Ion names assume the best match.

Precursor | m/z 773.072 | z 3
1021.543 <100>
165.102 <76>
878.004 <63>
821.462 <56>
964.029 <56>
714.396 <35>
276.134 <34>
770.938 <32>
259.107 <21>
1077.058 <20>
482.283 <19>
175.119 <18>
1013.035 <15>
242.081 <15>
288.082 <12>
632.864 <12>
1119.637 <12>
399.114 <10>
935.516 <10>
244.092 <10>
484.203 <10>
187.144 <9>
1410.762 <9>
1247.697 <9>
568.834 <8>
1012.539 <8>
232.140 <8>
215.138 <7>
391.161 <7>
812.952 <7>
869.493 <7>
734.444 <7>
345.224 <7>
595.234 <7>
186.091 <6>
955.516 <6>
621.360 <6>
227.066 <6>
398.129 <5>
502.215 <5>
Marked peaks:
175.119	y1
187.144	int(LT-CO)
215.138	int(LT)
232.140	y2
244.092	int(QD)
259.107	b2-NH3
276.134	b2
288.082	int(DGD)
345.224	y3
391.161	b3
482.283	y4
568.834	y10++
621.360	y5-NH3
632.864	y11++
714.396	y12++
734.444	y6-NH3
770.938	y13++
812.952	y14-NH3++
821.462	y14++
869.493	y15-NH3++
878.004	y15++
935.516	y16++
955.516	y17-NH3++
964.029	y17++
1012.539	y18-H2O++
1013.035	y18-NH3++
1021.543	y18++
1077.058	y19-NH3++
1119.637	y10-NH3
1247.697	y11-NH3
1410.762	y12-NH3
Suggested sequence: FQDGDLTLYQSNAILRHLGR
ID confidence: 0.99
Modified residues: none | Molecular formula: C102H161N31O31 | Calculated monoisotopic mass: 2316.1975 Da | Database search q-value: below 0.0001 | Protein's organism: Equus caballus | Measured neutral mass: 2316.194 Da

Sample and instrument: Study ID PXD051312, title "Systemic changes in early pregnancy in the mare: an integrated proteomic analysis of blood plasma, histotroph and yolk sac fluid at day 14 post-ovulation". Organism(s): Equus caballus. The proteins were cleaved with trypsin. Fragmentation | HCD.